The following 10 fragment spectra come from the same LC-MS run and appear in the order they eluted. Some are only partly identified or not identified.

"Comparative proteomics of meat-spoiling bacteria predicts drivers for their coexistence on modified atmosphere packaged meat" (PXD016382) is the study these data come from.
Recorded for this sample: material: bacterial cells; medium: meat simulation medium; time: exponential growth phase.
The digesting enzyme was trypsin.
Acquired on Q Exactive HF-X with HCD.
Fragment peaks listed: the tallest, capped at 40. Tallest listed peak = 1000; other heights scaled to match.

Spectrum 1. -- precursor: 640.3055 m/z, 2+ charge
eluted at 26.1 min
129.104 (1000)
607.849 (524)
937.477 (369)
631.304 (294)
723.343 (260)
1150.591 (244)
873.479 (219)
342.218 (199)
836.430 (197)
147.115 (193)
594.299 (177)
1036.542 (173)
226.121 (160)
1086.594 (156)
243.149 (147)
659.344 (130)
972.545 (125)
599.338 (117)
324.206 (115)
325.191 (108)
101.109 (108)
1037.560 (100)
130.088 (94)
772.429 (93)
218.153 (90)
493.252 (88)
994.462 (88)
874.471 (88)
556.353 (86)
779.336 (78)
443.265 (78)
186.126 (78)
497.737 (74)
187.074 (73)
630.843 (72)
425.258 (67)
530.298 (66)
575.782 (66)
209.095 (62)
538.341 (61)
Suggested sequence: EGVSKDDAEAMK
Probability correct: 0.90
Mods: none
Peaks accounted for: 147.115 is y1, 779.336 is y7, 994.462 is y9, 497.737 is y9++, 575.782 is y11++, 187.074 is b2, 129.104 is y1-H2O, 130.088 is y1-NH3, 631.304 is p-H2O++, 101.109 is imm. K
Probably mixed in: KNVTIETGAM[Oxidation]AK [z=2] - 218.153 is y2, 243.149 is b2, 342.218 is b3, 443.265 is b4, 493.252 is y5, 556.353 is b5, 594.299 is y6, 723.343 is y7, 836.430 is y8, 937.477 is y9, 1150.591 is y11

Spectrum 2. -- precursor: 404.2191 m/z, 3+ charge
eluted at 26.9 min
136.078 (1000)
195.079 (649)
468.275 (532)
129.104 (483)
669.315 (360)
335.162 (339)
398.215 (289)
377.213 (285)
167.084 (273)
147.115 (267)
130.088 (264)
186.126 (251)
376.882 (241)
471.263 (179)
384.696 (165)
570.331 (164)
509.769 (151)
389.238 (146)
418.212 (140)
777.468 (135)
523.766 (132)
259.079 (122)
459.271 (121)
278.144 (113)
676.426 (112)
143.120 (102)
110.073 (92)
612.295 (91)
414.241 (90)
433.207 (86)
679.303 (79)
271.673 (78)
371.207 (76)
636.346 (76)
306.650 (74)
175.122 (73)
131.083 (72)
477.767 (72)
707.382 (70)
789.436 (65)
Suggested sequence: QM[Oxidation]GTTYRPLK
Probability correct: 0.90
Mods: oxidation on M2
Peaks accounted for: 147.115 is y1, 676.426 is y5, 777.468 is y6, 389.238 is y6++, 468.275 is y8++, 129.104 is y1-H2O, 130.088 is y1-NH3, 459.271 is y8-H2O++, 259.079 is b2-NH3, 523.766 is b9-H2O++, 398.215 is p-H2O+++, 136.078 is imm. Y

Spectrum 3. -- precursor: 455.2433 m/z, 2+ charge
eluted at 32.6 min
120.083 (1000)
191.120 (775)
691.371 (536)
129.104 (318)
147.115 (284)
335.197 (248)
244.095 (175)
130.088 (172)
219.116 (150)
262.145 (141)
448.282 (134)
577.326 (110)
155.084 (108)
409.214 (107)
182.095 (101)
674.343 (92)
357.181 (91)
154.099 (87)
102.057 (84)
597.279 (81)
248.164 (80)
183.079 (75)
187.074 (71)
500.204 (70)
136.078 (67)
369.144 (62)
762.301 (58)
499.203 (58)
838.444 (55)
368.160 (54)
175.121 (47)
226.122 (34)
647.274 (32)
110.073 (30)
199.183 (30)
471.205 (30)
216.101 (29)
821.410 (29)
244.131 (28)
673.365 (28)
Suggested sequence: AFNEISTK
Probability correct: 0.99
Mods: none
Peaks accounted for: 147.115 is y1, 248.164 is y2, 335.197 is y3, 448.282 is y4, 577.326 is y5, 691.371 is y6, 838.444 is y7, 219.116 is b2, 129.104 is y1-H2O, 130.088 is y1-NH3, 673.365 is y6-H2O, 674.343 is y6-NH3, 821.410 is y7-NH3, 191.120 is a2, 216.101 is int. NE-CO, 244.095 is int. NE, 357.181 is int. NEI, 102.057 is imm. E, 120.083 is imm. F

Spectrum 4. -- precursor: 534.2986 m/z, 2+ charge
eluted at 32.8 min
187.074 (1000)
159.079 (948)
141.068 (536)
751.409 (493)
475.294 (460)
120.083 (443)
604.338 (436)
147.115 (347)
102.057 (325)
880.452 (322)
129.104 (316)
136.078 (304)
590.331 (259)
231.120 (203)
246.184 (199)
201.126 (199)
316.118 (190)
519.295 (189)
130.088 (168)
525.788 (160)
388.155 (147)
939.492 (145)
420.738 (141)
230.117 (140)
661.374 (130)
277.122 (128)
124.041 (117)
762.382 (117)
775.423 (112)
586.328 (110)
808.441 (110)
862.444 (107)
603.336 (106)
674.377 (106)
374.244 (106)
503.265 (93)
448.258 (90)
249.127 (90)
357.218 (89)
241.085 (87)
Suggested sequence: no peptide assigned

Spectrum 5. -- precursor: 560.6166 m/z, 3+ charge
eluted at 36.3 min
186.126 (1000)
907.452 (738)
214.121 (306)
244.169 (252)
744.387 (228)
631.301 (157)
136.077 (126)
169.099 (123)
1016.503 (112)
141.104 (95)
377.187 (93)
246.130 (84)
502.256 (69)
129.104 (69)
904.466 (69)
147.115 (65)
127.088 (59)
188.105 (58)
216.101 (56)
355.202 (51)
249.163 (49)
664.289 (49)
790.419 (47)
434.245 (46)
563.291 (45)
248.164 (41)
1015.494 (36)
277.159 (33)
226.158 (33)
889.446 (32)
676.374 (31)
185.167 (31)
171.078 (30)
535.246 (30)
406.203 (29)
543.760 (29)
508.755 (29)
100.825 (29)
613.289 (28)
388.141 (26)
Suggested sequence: C[Carbamidomethyl]IGC[Carbamidomethyl]GAIIQTTDKDK
Probability correct: 0.60
Competing matches: something else (0.40)
Peaks accounted for: 147.115 is y1, 129.104 is y1-H2O, 246.130 is a2

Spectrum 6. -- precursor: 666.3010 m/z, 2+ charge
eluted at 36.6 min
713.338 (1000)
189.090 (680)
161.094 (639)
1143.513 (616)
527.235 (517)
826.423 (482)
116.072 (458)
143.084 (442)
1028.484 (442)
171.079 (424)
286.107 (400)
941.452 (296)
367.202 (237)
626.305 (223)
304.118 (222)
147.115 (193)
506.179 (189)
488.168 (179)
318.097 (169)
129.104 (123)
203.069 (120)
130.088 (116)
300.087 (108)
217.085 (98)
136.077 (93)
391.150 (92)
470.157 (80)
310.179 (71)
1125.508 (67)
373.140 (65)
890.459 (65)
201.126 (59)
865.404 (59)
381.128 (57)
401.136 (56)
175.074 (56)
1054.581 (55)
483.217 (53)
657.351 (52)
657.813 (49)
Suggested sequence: STDSDISVC[Carbamidomethyl]GYK
Probability correct: 0.99
Mods: carbamidomethylation on C9
Peaks accounted for: 147.115 is y1, 310.179 is y2, 367.202 is y3, 527.235 is y4, 626.305 is y5, 713.338 is y6, 826.423 is y7, 941.452 is y8, 1028.484 is y9, 1143.513 is y10, 189.090 is b2, 304.118 is b3, 391.150 is b4, 506.179 is b5, 129.104 is y1-H2O, 130.088 is y1-NH3, 1125.508 is y10-H2O, 171.079 is b2-H2O, 286.107 is b3-H2O, 373.140 is b4-H2O, 488.168 is b5-H2O, 161.094 is a2, 175.074 is int. DS-CO, 201.126 is int. IS, 203.069 is int. DS, 217.085 is int. TD, 300.087 is int. DSD-H2O, 318.097 is int. DSD, 381.128 is int. C[Carbamidomethyl]GY, 136.077 is imm. Y

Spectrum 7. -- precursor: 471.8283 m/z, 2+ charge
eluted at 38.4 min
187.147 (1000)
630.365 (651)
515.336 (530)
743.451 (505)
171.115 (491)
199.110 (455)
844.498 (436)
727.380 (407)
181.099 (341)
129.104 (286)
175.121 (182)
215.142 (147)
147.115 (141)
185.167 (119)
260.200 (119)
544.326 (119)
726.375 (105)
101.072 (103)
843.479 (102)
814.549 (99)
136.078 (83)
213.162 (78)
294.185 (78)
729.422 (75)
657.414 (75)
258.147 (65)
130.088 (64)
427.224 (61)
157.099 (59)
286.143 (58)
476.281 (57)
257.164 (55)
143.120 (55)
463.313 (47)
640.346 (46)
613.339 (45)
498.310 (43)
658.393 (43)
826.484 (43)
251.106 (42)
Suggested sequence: KSILLIQK
Probability correct: 0.90
Mods: none
Peaks accounted for: 147.115 is y1, 814.549 is y7, 130.088 is y1-NH3, 258.147 is y2-NH3, 199.110 is b2-NH3, 463.313 is p-NH3++, 101.072 is imm. Q

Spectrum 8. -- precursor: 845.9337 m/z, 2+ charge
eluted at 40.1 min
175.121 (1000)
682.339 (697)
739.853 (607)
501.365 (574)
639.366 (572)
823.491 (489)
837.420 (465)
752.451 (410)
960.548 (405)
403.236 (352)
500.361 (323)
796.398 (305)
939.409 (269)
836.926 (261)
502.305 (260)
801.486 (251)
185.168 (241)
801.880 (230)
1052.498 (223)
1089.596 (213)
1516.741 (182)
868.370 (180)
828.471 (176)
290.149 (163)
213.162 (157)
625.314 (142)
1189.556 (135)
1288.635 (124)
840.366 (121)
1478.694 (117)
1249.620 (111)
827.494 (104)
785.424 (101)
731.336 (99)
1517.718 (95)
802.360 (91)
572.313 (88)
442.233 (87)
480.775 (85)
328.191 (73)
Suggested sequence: VLDNC[Carbamidomethyl]EHALHVLDR
Probability correct: 0.99
Mods: carbamidomethylation on C5
Peaks accounted for: 175.121 is y1, 290.149 is y2, 403.236 is y3, 502.305 is y4, 639.366 is y5, 752.451 is y6, 823.491 is y7, 960.548 is y8, 480.775 is y8++, 1089.596 is y9, 1249.620 is y10, 625.314 is y10++, 682.339 is y11++, 1478.694 is y12, 739.853 is y12++, 796.398 is y13++, 213.162 is b2, 328.191 is b3, 442.233 is b4, 868.370 is b7, 939.409 is b8, 1052.498 is b9, 1189.556 is b10, 1288.635 is b11, 1516.741 is b13, 731.336 is y12-NH3++, 185.168 is a2, 836.926 is p-H2O++, 837.420 is p-NH3++

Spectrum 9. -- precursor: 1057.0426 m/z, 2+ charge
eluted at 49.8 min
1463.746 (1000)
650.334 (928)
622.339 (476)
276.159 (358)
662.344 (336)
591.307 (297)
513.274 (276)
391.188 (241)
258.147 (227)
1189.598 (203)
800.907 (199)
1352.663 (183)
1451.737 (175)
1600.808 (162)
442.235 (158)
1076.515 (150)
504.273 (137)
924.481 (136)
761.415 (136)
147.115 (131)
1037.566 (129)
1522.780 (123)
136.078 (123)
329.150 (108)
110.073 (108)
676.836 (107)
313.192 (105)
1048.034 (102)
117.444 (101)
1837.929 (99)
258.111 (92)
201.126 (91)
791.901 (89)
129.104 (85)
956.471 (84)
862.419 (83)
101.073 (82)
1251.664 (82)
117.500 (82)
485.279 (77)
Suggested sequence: ALQEAHPDVDIYVASLDEK
Probability correct: 0.99
Mods: none
Peaks accounted for: 147.115 is y1, 276.159 is y2, 391.188 is y3, 504.273 is y4, 591.307 is y5, 662.344 is y6, 761.415 is y7, 924.481 is y8, 1037.566 is y9, 1251.664 is y11, 1463.746 is y13, 1600.808 is y14, 800.907 is y14++, 313.192 is b3, 442.235 is b4, 513.274 is b5, 650.334 is b6, 862.419 is b8, 1076.515 is b10, 1189.598 is b11, 1352.663 is b12, 676.836 is b12++, 1451.737 is b13, 1522.780 is b14, 1837.929 is b17, 129.104 is y1-H2O, 258.147 is y2-H2O, 791.901 is y14-H2O++, 956.471 is y17-NH3++, 485.279 is a5, 622.339 is a6, 1048.034 is p-H2O++, 201.126 is int. SL, 258.111 is int. QE, 329.150 is int. QEA, 101.073 is imm. Q, 110.073 is imm. H, 136.078 is imm. Y

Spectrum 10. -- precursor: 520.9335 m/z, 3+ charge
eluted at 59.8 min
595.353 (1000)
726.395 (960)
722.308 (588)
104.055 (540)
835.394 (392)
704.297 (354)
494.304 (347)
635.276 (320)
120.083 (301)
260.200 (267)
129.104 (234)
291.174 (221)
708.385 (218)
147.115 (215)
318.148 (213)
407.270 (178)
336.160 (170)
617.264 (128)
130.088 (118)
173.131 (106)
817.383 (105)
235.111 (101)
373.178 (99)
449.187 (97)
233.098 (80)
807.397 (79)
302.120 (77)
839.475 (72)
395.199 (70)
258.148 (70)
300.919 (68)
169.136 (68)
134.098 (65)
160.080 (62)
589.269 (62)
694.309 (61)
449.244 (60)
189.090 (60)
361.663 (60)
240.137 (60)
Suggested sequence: KEDFDSLMTSFLK
Probability correct: 0.99
Mods: none
Peaks accounted for: 147.115 is y1, 260.200 is y2, 407.270 is y3, 494.304 is y4, 595.353 is y5, 726.395 is y6, 839.475 is y7, 258.148 is b2, 373.178 is b3, 635.276 is b5, 722.308 is b6, 835.394 is b7, 129.104 is y1-H2O, 130.088 is y1-NH3, 708.385 is y6-H2O, 240.137 is b2-H2O, 617.264 is b5-H2O, 704.297 is b6-H2O, 817.383 is b7-H2O, 694.309 is a6, 807.397 is a7, 189.090 is int. TS, 233.098 is int. MT, 235.111 is int. SF, 318.148 is int. TSF-H2O, 336.160 is int. TSF, 449.244 is int. TSFL, 104.055 is imm. M, 120.083 is imm. F